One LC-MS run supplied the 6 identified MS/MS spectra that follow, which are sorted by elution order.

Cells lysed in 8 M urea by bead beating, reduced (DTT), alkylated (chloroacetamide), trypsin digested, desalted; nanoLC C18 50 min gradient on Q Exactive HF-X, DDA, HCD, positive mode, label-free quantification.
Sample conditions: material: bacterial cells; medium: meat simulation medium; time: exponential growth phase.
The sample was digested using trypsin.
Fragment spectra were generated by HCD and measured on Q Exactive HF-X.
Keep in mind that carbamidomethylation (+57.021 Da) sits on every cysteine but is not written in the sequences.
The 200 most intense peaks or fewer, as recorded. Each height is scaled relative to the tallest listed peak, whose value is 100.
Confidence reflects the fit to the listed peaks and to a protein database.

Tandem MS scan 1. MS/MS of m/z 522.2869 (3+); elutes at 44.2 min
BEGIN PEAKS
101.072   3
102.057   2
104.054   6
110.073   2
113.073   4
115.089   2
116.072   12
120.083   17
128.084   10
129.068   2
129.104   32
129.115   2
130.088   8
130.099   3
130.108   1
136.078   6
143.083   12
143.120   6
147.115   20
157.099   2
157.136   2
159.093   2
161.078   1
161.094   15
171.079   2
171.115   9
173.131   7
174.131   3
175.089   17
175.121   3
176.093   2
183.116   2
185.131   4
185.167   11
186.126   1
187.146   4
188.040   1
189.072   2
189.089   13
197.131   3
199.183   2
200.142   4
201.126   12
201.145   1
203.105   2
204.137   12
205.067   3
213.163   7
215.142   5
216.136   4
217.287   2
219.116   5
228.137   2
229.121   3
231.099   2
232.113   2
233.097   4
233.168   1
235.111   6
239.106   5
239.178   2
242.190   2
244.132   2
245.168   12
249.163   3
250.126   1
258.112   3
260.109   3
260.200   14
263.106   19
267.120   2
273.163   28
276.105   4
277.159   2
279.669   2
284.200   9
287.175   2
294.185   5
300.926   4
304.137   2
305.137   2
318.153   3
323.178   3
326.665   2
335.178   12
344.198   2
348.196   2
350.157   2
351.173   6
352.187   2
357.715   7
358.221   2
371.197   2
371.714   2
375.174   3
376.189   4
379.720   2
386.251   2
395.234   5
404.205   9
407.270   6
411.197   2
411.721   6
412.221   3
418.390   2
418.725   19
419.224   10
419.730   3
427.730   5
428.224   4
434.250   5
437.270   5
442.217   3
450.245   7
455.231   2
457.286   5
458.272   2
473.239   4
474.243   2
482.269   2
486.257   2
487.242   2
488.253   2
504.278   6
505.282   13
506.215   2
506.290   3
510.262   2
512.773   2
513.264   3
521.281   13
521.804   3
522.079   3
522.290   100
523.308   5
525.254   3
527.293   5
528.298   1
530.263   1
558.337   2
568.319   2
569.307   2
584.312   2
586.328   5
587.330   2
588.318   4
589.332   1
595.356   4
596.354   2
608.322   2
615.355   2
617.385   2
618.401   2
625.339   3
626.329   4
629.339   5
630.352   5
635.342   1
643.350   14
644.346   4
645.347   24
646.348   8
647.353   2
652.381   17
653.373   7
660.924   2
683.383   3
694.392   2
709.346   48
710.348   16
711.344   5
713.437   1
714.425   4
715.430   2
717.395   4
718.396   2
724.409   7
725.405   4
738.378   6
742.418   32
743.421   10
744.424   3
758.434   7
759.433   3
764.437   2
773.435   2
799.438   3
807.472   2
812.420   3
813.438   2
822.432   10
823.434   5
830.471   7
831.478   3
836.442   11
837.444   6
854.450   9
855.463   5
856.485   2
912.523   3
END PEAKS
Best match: SKQEIGVIGM(ox)AVMGK at M+1
Confidence: 0.98
Monoisotopic mass: 1562.8160 Da
Ions assigned:
101.072 imm(Q)
102.057 imm(E)
104.054 imm(M)
129.104 y1-H2O
130.088 y1-NH3
147.115 y1
186.126 y2-H2O
204.137 y2
216.136 b2
276.105 internal GM(ox)A
318.153 y3-NH3
326.665 y6 2+
335.178 y3
344.198 b3
371.197 internal QEI
371.714 b7 2+
375.174 internal GM(ox)AV
379.720 y8-CH4SO 2+
411.721 y8 2+
412.221 y8 2+ M+1
434.250 y4
450.245 y13 3+
455.231 b4-H2O
473.239 b4
474.243 b4 M+1
488.253 y5-NH3
505.282 y5
506.290 y5 M+1
568.319 b5-H2O
569.307 b5-NH3
586.328 b5
587.330 b5 M+1
615.355 a6
625.339 b6-H2O
626.329 b6-NH3
643.350 b6
645.347 y7-CH4SO
646.348 y7-CH4SO M+1
647.353 y7-CH4SO M+2
709.346 y7
710.348 y7 M+1
714.425 a7
715.430 a7 M+1
724.409 b7-H2O
742.418 b7
743.421 b7 M+1
744.424 b7 M+2
758.434 y8-CH4SO
759.433 y8-CH4SO M+1
822.432 y8
823.434 y8 M+1
912.523 b9

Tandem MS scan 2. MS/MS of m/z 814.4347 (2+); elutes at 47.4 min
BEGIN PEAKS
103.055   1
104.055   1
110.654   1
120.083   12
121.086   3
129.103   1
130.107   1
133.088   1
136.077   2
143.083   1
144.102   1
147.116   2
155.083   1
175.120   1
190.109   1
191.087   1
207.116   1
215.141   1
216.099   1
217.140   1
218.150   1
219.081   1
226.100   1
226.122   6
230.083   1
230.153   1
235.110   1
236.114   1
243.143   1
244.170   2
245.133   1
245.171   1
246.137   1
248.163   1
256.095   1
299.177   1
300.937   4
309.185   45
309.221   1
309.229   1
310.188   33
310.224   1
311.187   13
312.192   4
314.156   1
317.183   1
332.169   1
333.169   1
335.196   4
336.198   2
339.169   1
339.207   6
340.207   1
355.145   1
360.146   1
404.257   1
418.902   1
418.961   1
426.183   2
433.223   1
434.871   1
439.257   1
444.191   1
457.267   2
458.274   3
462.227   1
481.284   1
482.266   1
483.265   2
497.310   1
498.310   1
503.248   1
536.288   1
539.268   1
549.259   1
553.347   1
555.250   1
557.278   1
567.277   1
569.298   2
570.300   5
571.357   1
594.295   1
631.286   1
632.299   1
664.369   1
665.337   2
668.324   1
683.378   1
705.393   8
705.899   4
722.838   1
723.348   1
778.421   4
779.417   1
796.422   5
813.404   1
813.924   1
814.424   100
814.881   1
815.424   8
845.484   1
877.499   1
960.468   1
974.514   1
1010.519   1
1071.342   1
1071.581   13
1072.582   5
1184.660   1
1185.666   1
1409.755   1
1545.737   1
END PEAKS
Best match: SMPGALPEEAQISVAK
Confidence: 0.99
Monoisotopic mass: 1626.8287 Da
Taxon: Carnobacterium maltaromaticum
Ions assigned:
104.055 imm(M)
129.103 y1-H2O
130.107 y1-H2O M+1
147.116 y1
191.087 a2
218.150 y2
219.081 b2
355.145 b4-H2O
404.257 y4
426.183 b5-H2O
444.191 b5
536.288 y10 2+
539.268 b6-H2O
557.278 b6
705.393 y14 2+
705.899 y14 2+ M+1
814.424 precursor 2+
845.484 y8
974.514 y9
1071.581 y10
1072.582 y10 M+1
1184.660 y11
1185.666 y11 M+1
1409.755 y14

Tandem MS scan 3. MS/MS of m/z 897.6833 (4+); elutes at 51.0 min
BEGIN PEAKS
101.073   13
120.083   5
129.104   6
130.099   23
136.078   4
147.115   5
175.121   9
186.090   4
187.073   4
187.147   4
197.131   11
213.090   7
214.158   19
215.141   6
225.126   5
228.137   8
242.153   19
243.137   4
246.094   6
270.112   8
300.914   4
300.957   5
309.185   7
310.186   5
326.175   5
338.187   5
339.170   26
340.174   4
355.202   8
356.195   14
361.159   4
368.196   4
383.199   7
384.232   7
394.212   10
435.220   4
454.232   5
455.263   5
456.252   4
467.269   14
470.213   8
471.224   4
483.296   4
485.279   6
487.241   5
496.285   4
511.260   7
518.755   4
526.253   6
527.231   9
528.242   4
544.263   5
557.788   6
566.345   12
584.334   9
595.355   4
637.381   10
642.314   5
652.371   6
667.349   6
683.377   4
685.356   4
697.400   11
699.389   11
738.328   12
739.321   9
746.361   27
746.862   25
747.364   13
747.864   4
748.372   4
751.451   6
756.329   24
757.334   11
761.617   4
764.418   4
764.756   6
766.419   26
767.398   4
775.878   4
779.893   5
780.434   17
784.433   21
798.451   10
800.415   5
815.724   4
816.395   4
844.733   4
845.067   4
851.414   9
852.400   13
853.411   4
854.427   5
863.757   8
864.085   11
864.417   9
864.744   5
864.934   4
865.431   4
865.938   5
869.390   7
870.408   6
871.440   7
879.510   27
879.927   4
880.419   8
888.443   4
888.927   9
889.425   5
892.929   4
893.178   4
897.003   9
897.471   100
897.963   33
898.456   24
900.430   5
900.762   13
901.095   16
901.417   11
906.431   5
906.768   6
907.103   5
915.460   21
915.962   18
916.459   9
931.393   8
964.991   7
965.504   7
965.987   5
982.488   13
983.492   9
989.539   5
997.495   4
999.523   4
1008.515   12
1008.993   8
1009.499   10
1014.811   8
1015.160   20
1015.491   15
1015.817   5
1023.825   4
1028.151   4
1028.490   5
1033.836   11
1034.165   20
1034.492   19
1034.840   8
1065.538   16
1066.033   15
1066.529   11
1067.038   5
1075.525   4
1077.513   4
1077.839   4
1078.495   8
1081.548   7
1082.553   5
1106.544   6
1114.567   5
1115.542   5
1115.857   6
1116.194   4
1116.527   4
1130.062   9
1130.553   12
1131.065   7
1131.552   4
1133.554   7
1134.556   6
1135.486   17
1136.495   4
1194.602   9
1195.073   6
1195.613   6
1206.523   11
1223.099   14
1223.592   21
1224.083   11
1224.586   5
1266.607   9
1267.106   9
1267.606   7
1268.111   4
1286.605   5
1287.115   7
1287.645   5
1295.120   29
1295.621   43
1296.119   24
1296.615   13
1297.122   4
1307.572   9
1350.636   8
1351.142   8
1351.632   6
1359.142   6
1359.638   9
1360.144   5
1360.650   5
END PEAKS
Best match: QLNMGPDIQGSGEENSVTELEKDDKGDFYTIR at M+2
Confidence: 0.95
Monoisotopic mass: 3584.6577 Da
Taxon: Carnobacterium maltaromaticum
Ions assigned:
101.073 a1
120.083 imm(F)
136.078 imm(Y)
175.121 y1
186.090 internal QG
187.073 internal GE
187.147 internal TI-CO
197.131 internal TI-H2O
213.090 internal PD
214.158 a2
215.141 internal TI
225.126 b2-NH3
228.137 internal LN
242.153 b2
243.137 internal EL
246.094 internal NM
270.112 internal GPD
326.175 internal PDI
338.187 b3-H2O
339.170 b3-NH3
340.174 b3-NH3 M+1
356.195 b3
383.199 internal GPDI
454.232 internal PDIQ
470.213 b4-NH3
487.241 b4
511.260 internal PDIQG
526.253 b5-H2O
527.231 b5-NH3
544.263 b5
557.788 y9 2+
699.389 y5
738.328 b7-H2O
739.321 b7-NH3
800.415 y13 2+
815.724 y21 3+
844.733 y22 3+
845.067 y22 3+ M+1
851.414 b8-H2O
852.400 b8-NH3
854.427 y7-NH3
863.757 y23 3+
864.085 y23 3+ M+1
864.417 y23 3+ M+2
864.744 y23 3+ M+3
864.934 y14 2+
865.431 y14 2+ M+1
865.938 y14 2+ M+2
871.440 y7
892.929 precursor-NH3 4+
893.178 precursor-NH3 4+ M+1
906.431 y24 3+
906.768 y24 3+ M+1
907.103 y24 3+ M+2
915.460 y15 2+
915.962 y15 2+ M+1
916.459 y15 2+ M+2
964.991 y16 2+
982.488 y26 3+
997.495 b9
999.523 y8
1008.515 y17 2+
1014.811 y27 3+
1033.836 y28 3+
1034.165 y28 3+ M+1
1034.492 y28 3+ M+2
1065.538 y18 2+
1066.033 y18 2+ M+1
1066.529 y18 2+ M+2
1067.038 y18 2+ M+3
1077.513 y29 3+
1077.839 y29 3+ M+1
1114.567 y9
1115.542 y30 3+
1130.062 y19 2+
1223.099 y21 2+
1223.592 y21 2+ M+1
1266.607 y22 2+
1267.106 y22 2+ M+1
1267.606 y22 2+ M+2
1268.111 y22 2+ M+3
1286.605 y23-NH3 2+
1287.115 y23-NH3 2+ M+1
1295.120 y23 2+
1295.621 y23 2+ M+1
1296.119 y23 2+ M+2
1296.615 y23 2+ M+3
1350.636 y24-NH3 2+
1351.142 y24-NH3 2+ M+1
1359.142 y24 2+
1359.638 y24 2+ M+1
1360.144 y24 2+ M+2
1360.650 y24 2+ M+3

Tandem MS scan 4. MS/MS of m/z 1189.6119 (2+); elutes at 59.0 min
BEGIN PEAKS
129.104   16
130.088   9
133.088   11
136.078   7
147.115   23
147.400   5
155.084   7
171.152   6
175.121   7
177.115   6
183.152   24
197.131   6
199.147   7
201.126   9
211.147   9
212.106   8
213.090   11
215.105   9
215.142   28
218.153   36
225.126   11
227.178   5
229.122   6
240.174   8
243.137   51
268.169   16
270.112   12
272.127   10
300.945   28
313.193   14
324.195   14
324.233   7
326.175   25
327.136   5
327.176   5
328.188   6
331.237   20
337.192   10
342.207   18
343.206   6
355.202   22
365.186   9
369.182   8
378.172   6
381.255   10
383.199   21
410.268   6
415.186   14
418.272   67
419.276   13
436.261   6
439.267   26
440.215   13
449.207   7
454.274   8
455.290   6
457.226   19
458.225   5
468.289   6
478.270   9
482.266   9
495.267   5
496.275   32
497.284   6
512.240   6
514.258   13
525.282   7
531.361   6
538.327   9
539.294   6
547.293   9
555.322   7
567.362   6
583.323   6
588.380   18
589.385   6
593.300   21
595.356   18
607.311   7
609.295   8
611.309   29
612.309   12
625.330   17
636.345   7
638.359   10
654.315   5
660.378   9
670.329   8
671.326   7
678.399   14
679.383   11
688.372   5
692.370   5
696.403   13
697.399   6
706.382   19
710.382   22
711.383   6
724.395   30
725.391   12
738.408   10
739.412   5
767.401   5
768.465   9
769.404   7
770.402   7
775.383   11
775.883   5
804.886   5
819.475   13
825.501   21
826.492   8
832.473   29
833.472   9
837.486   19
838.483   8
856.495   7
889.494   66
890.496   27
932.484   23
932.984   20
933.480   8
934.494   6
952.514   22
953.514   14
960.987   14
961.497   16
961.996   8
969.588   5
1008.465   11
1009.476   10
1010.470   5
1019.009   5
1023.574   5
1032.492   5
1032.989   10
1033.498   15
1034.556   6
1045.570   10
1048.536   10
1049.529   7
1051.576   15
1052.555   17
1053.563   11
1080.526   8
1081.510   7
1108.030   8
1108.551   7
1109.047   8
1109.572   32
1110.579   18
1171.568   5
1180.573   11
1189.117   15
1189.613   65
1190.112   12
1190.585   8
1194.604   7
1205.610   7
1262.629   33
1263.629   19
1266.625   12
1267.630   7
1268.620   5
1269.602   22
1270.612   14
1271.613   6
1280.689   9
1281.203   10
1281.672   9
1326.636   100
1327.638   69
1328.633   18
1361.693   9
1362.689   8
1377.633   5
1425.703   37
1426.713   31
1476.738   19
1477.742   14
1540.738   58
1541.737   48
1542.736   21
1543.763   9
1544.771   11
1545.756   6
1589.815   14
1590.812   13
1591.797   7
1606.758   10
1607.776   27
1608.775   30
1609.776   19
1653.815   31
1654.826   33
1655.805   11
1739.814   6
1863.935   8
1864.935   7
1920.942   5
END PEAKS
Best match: ELVDGPILDVGCGYGPM(ox)GLSLAK at M+1
Confidence: 0.98
Monoisotopic mass: 2376.1705 Da
Taxon: Carnobacterium maltaromaticum
Ions assigned:
129.104 y1-H2O
130.088 y1-NH3
136.078 imm(Y)
147.115 y1
155.084 internal GP
183.152 internal PI-CO
201.126 y2-NH3
211.147 internal PI
215.105 internal VD
215.142 a2
218.153 y2
225.126 b2-H2O
227.178 internal IL
229.122 internal LD
243.137 b2
268.169 internal GPI
270.112 internal DGP
272.127 internal VDG
324.195 b3-H2O
324.233 internal PIL
331.237 y3
342.207 b3
369.182 internal VDGP
381.255 internal GPIL
383.199 internal DGPI
418.272 y4
419.276 y4 M+1
514.258 b5
531.361 y5
538.327 internal PILDV
588.380 y6
589.385 y6 M+1
593.300 b6-H2O
595.356 internal PILDVG
611.309 b6
612.309 b6 M+1
696.403 a7
706.382 b7-H2O
724.395 b7
819.475 b8-H2O
832.473 y8
833.472 y8 M+1
837.486 b8
838.483 b8 M+1
889.494 y9
890.496 y9 M+1
932.484 y18 2+
932.984 y18 2+ M+1
933.480 y18 2+ M+2
952.514 b9
953.514 b9 M+1
960.987 y19 2+
961.497 y19 2+ M+1
961.996 y19 2+ M+2
1034.556 y10-H2O
1051.576 b10
1052.555 y10
1053.563 y10 M+1
1109.572 y11
1110.579 y11 M+1
1189.117 precursor 2+
1189.613 precursor 2+ M+1
1190.112 precursor 2+ M+2
1205.610 y12-CH4SO
1262.629 y13-CH4SO
1263.629 y13-CH4SO M+1
1269.602 y12
1270.612 y12 M+1
1271.613 y12 M+2
1326.636 y13
1327.638 y13 M+1
1328.633 y13 M+2
1425.703 y14
1426.713 y14 M+1
1476.738 y15-CH4SO
1477.742 y15-CH4SO M+1
1540.738 y15
1541.737 y15 M+1
1542.736 y15 M+2
1589.815 y16-CH4SO
1590.812 y16-CH4SO M+1
1653.815 y16
1654.826 y16 M+1
1863.935 y18
1864.935 y18 M+1

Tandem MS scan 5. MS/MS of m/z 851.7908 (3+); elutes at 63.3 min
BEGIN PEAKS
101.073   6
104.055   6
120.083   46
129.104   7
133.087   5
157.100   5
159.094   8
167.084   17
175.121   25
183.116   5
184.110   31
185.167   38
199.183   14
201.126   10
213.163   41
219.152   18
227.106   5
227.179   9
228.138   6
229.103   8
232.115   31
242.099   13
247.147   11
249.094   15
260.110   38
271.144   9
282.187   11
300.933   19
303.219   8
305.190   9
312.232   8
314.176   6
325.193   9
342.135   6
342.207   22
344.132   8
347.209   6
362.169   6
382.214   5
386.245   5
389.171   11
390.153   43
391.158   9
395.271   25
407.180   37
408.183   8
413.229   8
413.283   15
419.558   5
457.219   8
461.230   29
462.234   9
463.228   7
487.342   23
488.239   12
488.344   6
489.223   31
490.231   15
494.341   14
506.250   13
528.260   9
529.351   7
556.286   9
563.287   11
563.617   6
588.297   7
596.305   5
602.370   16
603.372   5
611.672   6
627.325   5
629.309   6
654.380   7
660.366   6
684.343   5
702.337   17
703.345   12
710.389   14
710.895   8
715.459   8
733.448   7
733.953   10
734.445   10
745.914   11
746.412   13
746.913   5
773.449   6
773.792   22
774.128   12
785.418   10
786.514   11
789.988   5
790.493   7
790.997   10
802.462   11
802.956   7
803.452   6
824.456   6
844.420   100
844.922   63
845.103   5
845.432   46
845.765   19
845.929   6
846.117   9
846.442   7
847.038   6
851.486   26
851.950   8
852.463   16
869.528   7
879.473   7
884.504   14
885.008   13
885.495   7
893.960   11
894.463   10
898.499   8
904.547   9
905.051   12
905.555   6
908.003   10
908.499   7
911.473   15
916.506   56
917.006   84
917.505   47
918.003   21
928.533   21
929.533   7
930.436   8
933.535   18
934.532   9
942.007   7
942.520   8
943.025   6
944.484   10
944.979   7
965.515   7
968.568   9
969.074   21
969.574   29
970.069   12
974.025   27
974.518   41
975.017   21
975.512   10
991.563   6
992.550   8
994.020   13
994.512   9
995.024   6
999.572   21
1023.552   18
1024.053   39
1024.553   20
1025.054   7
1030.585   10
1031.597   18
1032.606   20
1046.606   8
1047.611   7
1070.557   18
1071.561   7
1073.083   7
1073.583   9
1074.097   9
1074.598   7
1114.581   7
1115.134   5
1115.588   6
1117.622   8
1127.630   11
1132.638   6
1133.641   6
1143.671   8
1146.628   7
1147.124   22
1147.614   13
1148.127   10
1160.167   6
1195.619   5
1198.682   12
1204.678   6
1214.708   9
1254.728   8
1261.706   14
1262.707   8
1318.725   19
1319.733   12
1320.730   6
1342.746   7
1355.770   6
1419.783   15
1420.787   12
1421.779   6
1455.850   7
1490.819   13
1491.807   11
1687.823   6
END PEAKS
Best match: QMFVVDPMLATGGSAIM(ox)AIDALKR at M+2
Confidence: 0.99
Monoisotopic mass: 2550.3008 Da
Taxon: Carnobacterium maltaromaticum
Ions assigned:
101.073 a1
104.055 imm(M)
120.083 imm(F)
175.121 y1
232.115 a2
242.099 b2-H2O
260.110 b2
303.219 y2
314.176 internal VVD
344.132 internal DPM
389.171 b3-H2O
390.153 b3-NH3
391.158 b3-NH3 M+1
407.180 b3
408.183 b3 M+1
413.229 internal PMLA
457.219 internal DPML
487.342 y4
488.239 b4-H2O
488.344 y4 M+1
489.223 b4-NH3
490.231 b4-NH3 M+1
506.250 b4
588.297 b5-NH3
602.370 y5
603.372 y5 M+1
702.337 b6-H2O
703.345 b6-H2O M+1
710.389 y14 2+
710.895 y14 2+ M+1
715.459 y6
745.914 y15 2+
746.412 y15 2+ M+1
746.913 y15 2+ M+2
802.462 y16 2+
869.528 y8-CH4SO
884.504 y18-CH4SO 2+
885.008 y18-CH4SO 2+ M+1
916.506 y18 2+
917.006 y18 2+ M+1
917.505 y18 2+ M+2
918.003 y18 2+ M+3
930.436 b8-H2O
933.535 y8
934.532 y8 M+1
965.515 y19-NH3 2+
974.025 y19 2+
1023.552 y20 2+
1024.053 y20 2+ M+1
1024.553 y20 2+ M+2
1025.054 y20 2+ M+3
1046.606 y9
1047.611 y9 M+1
1073.083 y21 2+
1073.583 y21 2+ M+1
1146.628 y22 2+
1147.124 y22 2+ M+1
1204.678 y11
1254.728 y13-CH4SO
1261.706 y12
1262.707 y12 M+1
1318.725 y13
1319.733 y13 M+1
1320.730 y13 M+2
1419.783 y14
1420.787 y14 M+1
1421.779 y14 M+2
1490.819 y15

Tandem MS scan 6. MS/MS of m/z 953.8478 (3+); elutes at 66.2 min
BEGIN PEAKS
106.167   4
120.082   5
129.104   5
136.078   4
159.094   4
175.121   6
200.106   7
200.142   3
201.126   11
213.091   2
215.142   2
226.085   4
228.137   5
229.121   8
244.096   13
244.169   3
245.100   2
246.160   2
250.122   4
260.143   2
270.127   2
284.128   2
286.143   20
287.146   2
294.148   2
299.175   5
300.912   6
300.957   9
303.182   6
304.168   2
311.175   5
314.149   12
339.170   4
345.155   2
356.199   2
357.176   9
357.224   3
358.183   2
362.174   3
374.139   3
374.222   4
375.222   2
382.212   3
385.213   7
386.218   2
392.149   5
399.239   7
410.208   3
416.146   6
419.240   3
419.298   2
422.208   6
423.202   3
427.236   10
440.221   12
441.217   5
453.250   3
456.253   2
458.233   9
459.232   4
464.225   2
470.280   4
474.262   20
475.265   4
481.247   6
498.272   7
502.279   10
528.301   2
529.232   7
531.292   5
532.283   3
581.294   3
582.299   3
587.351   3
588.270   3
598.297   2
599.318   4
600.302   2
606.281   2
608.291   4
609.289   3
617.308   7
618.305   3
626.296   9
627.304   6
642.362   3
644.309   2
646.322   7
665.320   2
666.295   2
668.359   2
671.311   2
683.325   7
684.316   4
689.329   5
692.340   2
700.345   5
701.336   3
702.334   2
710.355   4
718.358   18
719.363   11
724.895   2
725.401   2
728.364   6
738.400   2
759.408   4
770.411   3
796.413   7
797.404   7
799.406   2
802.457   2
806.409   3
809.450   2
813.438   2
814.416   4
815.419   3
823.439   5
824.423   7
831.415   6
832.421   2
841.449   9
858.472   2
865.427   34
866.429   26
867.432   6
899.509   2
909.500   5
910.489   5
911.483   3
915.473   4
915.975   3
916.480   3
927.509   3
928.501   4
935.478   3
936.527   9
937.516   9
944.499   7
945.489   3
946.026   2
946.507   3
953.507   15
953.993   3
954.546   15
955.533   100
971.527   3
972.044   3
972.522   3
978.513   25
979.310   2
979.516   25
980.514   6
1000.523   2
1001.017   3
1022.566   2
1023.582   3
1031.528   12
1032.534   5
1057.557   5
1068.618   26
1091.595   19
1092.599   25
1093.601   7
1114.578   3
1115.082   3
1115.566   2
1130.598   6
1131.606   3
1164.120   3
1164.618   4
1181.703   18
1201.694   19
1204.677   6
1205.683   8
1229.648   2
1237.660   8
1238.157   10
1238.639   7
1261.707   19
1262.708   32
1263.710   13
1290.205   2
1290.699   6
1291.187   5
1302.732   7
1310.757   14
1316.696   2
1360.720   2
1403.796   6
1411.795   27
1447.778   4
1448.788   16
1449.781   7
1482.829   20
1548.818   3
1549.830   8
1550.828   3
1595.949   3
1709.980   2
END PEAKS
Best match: DLGVFVDIGLPDKEMVVSLDELPTEK at M+1
Confidence: 0.90
Monoisotopic mass: 2857.4671 Da
Ions assigned:
120.082 imm(F)
129.104 y1-H2O
201.126 a2
229.121 b2
286.143 b3
287.146 b3 M+1
385.213 b4
386.218 b4 M+1
456.253 y4-H2O
474.262 y4
475.265 y4 M+1
532.283 b5
587.351 y5
728.364 b7-H2O
806.409 b15-H2O 2+
831.415 y7
832.421 y7 M+1
841.449 b8-H2O
915.473 y16 2+
915.975 y16 2+ M+1
916.480 y16 2+ M+2
944.499 y8
953.507 precursor 3+
1000.523 y18 2+
1001.017 y18 2+ M+1
1031.528 y9
1032.534 y9 M+1
1114.578 y20 2+
1115.082 y20 2+ M+1
1130.598 y10
1131.606 y10 M+1
1164.120 y21 2+
1164.618 y21 2+ M+1
1237.660 y22 2+
1238.157 y22 2+ M+1
1360.720 y12